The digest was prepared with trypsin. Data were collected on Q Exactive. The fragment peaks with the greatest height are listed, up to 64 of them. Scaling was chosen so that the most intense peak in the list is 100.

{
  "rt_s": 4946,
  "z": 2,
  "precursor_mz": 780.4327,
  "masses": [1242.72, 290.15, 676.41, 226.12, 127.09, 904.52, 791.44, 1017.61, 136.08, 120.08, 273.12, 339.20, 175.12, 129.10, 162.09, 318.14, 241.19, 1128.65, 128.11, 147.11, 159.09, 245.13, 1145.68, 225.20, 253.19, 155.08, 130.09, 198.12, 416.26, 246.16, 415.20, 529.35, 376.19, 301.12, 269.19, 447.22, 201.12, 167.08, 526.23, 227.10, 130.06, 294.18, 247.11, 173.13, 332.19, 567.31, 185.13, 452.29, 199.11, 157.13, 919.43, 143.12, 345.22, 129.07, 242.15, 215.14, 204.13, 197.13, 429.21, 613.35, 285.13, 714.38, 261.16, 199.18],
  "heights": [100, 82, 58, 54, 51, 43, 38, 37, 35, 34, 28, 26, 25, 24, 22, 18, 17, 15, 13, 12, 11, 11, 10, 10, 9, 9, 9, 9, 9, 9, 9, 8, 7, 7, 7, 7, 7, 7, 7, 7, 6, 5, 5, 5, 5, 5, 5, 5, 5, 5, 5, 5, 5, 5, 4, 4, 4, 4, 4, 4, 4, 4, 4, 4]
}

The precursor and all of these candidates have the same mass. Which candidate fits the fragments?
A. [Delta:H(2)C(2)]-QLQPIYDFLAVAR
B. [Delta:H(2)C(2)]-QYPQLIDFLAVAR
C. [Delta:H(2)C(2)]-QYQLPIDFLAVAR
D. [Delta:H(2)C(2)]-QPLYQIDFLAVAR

B

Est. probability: 90%
Explained peaks:
ion	m/z
y11	1242.72
a2	290.15
y6	676.41
internal PQ	226.12
a1	127.09
y8	904.52
y7	791.44
y9	1017.61
Imm-Y	136.08
Imm-F	120.08
internal PQL	339.20
y1	175.12
b2	318.14
y10-NH3	1128.65
b1	155.08
internal PQ-CO	198.12
y4	416.26
y2	246.16
b3	415.20
y5	529.35
internal IDF	376.19
b2-NH3	301.12
internal DFLA	447.22
b4-NH3	526.23
internal FLA	332.19
internal PQLID	567.31
internal LA	185.13
internal PQLI	452.29
internal LA-CO	157.13
y3	345.22
internal QL	242.15
y11-NH3²⁺	613.35
internal PQLIDF	714.38
internal FL	261.16